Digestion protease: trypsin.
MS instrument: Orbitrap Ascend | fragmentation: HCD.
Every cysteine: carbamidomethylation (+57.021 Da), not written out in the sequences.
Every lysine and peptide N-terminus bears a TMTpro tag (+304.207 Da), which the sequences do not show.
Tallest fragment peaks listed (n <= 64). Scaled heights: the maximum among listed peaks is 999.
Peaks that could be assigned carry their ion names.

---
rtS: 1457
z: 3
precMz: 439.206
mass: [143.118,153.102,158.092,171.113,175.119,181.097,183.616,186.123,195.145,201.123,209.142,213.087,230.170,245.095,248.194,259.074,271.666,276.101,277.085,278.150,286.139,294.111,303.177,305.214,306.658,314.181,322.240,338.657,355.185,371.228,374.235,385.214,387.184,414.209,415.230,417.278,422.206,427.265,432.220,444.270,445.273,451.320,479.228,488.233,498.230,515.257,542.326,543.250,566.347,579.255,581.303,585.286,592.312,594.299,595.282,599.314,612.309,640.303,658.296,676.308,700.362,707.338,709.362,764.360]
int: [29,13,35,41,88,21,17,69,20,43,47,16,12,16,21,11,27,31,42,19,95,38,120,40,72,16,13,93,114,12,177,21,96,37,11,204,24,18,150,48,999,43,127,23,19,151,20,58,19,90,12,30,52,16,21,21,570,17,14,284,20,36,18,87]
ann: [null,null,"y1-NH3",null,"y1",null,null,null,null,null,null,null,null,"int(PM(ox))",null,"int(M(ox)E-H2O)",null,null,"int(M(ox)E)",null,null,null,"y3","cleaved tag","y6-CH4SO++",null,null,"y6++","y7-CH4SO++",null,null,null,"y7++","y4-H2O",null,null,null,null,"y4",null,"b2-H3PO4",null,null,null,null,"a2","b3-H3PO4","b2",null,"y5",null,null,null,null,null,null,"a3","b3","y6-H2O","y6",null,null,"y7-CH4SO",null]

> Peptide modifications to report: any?
Yes; phosphorylation on S1 and oxidation on M5.

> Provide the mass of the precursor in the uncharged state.
1314.596 Da [(m/z − 1.00728) × 3].

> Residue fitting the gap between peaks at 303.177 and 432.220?
They sit 129.043 apart, and that matches glutamate (E) (residue mass 129.043).

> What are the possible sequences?
S(ph)APPM(ox)EGAR (99%)

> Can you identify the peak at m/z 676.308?
The peak at m/z 676.308 belongs to y6, i.e. the last 6 residues (PMEGAR), charge 1+.

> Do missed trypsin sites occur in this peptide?
No missed sites.